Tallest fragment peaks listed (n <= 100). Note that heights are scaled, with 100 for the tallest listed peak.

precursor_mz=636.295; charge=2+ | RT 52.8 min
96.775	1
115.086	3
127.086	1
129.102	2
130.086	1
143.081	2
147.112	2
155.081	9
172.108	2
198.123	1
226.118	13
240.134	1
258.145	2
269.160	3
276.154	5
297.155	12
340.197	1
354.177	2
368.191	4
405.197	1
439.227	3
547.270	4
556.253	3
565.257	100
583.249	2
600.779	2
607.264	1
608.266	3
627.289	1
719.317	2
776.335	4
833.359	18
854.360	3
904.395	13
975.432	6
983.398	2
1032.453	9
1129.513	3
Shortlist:
1. AAPGAAGGGDAAEEK: confident
PTMs: none | Calculated monoisotopic mass: 1270.5790 Da | Bonds covered: 12 of 14
What each peak is: 565.257 -> y13++, 833.359 -> y9, 226.118 -> int APG, 904.395 -> y10, 297.155 -> b4, 1032.453 -> y12, 155.081 -> int PG, 975.432 -> y11, 276.154 -> y2, 776.335 -> y8, 368.191 -> b5, 547.270 -> y5, 269.160 -> a4, 556.253 -> y13-H2O++, 115.086 -> a2, 439.227 -> b6, 1129.513 -> y13, 147.112 -> y1, 600.779 -> y14++, 143.081 -> b2, 719.317 -> y7, 258.145 -> y2-H2O, 129.102 -> y1-H2O, 354.177 -> int PGAAG, 627.289 -> parent-H2O++, 130.086 -> y1-NH3, 405.197 -> y3, 340.197 -> a5, 240.134 -> b3, 127.086 -> int PG-CO

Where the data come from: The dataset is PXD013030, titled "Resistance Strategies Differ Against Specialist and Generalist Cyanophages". Conditions of this sample: organism: Synechococcus; treatment: cyanophage infection. Digestion was done with trypsin. Setup: Q Exactive, HCD.